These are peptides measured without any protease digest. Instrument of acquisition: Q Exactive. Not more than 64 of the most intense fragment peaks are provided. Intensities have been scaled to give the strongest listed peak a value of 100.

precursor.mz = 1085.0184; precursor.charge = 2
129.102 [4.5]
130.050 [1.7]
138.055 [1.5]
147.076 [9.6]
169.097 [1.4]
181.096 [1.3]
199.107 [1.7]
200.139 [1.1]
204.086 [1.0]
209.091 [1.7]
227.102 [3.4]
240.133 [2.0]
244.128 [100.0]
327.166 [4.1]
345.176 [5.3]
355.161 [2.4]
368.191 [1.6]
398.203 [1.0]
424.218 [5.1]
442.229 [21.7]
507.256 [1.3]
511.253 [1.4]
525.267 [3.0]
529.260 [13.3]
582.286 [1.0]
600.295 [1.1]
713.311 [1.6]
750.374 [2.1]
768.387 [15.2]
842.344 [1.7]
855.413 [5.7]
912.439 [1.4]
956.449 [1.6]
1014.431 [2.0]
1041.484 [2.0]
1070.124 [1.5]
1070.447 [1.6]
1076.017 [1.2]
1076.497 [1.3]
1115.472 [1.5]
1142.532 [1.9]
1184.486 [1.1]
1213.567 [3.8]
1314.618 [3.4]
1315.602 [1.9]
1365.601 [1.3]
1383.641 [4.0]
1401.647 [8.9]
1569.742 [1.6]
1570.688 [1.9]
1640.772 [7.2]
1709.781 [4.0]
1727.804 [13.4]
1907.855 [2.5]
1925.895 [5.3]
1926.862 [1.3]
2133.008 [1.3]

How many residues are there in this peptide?
Residues: 22.

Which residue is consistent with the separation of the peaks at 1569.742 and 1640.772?
The residue mass of alanine (A) is 71.037, which matches the gap of 71.030.

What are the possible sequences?
AKPAAQSEEETATSPAASPTPQ
Chance of being right: 0.99

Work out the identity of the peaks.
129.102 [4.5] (n/a)
130.050 [1.7] (y1-NH3)
138.055 [1.5] (n/a)
147.076 [9.6] (y1)
169.097 [1.4] (internal PA)
181.096 [1.3] (internal PT-H2O)
199.107 [1.7] (internal PT)
200.139 [1.1] (b2)
204.086 [1.0] (n/a)
209.091 [1.7] (n/a)
227.102 [3.4] (y2-NH3)
240.133 [2.0] (internal PAA)
244.128 [100.0] (y2)
327.166 [4.1] (y3-H2O)
345.176 [5.3] (y3)
355.161 [2.4] (n/a)
368.191 [1.6] (internal PAAQ)
398.203 [1.0] (n/a)
424.218 [5.1] (y4-H2O)
442.229 [21.7] (y4)
507.256 [1.3] (n/a)
511.253 [1.4] (y5-H2O)
525.267 [3.0] (internal PAASPT)
529.260 [13.3] (y5)
582.286 [1.0] (y6-H2O)
600.295 [1.1] (y6)
713.311 [1.6] (n/a)
750.374 [2.1] (y8-H2O)
768.387 [15.2] (y8)
842.344 [1.7] (n/a)
855.413 [5.7] (y9)
912.439 [1.4] (b9)
956.449 [1.6] (n/a)
1014.431 [2.0] (n/a)
1041.484 [2.0] (b10)
1070.124 [1.5] (n/a)
1070.447 [1.6] (n/a)
1076.017 [1.2] (p-H2O^2)
1076.497 [1.3] (p-NH3^2)
1115.472 [1.5] (n/a)
1142.532 [1.9] (b11)
1184.486 [1.1] (n/a)
1213.567 [3.8] (b12)
1314.618 [3.4] (b13)
1315.602 [1.9] (n/a)
1365.601 [1.3] (n/a)
1383.641 [4.0] (b14-H2O)
1401.647 [8.9] (b14)
1569.742 [1.6] (b16)
1570.688 [1.9] (n/a)
1640.772 [7.2] (b17)
1709.781 [4.0] (b18-H2O)
1727.804 [13.4] (b18)
1907.855 [2.5] (n/a)
1925.895 [5.3] (b20)
1926.862 [1.3] (n/a)
2133.008 [1.3] (n/a)